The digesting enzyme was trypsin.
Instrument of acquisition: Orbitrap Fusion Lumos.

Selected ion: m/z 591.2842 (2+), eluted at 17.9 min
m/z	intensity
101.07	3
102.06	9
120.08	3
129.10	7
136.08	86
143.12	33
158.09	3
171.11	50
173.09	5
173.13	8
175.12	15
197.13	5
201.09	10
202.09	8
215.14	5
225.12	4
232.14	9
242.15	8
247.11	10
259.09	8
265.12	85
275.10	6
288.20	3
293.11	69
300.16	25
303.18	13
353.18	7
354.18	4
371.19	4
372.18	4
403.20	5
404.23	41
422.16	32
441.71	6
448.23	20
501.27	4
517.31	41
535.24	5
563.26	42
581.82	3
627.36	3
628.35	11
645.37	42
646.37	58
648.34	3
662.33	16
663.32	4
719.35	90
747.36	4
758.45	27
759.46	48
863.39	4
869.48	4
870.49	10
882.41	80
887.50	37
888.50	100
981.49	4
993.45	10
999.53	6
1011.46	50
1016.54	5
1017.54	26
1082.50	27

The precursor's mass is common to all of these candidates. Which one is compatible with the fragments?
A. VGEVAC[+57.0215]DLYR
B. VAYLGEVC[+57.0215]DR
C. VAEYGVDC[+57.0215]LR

C = VAEYGVDC[+57.0215]LR.

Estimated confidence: 99%
Explained peaks: 102.06 -> immonium E; 136.08 -> immonium Y; 143.12 -> a2; 158.09 -> y1-NH3; 171.11 -> b2; 173.09 -> internal-AE-CO; 175.12 -> y1; 201.09 -> internal-AE; 288.20 -> y2; 300.16 -> b3; 441.71 -> y7++; 448.23 -> y3; 563.26 -> y4; 662.33 -> y5; 719.35 -> y6; 882.41 -> y7; 993.45 -> y8-H2O; 1011.46 -> y8; 1082.50 -> y9
Likely interfering peptide: YEELQITAGR/2 at m/z 590.30, with 232.14 -> y2; 293.11 -> b2; 303.18 -> y3; 404.23 -> y4; 422.16 -> b3; 517.31 -> y5; 535.24 -> b4; 645.37 -> y6; 758.45 -> y7; 887.50 -> y8; 1016.54 -> y9